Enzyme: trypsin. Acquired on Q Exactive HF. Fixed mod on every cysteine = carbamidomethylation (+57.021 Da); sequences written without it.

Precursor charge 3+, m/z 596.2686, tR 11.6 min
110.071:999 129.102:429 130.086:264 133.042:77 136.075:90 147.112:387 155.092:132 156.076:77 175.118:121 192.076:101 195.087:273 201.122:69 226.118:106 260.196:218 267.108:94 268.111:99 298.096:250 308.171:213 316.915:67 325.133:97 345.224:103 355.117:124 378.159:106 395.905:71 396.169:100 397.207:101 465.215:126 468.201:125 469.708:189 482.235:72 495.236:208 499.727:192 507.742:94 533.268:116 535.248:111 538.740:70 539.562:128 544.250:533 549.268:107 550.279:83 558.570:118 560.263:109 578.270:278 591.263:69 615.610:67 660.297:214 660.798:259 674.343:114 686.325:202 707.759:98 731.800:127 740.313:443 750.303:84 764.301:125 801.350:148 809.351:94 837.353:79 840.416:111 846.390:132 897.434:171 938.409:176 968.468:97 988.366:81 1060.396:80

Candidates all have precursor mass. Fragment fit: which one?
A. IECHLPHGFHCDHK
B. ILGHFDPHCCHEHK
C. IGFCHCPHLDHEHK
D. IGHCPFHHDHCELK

Result: D, IGHCPFHHDHCELK.

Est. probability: 0.99
Fragment assignments: 110.071 [H immonium], 740.313 [y(11)++], 129.102 [y(1)-H2O], 147.112 [y(1)], 130.086 [y(1)-NH3], 660.798 [y(10)++ M+1], 260.196 [y(2)], 660.297 [y(10)++], 308.171 [b(3)], 686.325 [y(5)], 469.708 [y(7)++], 938.409 [y(7)], 801.350 [y(6)], 539.562 [y(12)+++], 731.800 [y(11)-NH3++], 468.201 [b(4)], 764.301 [b(12)++], 355.117 [internal GHC], 558.570 [y(13)+++], 549.268 [y(4)], 837.353 [y(13)++], 133.042 [C(cam) immonium]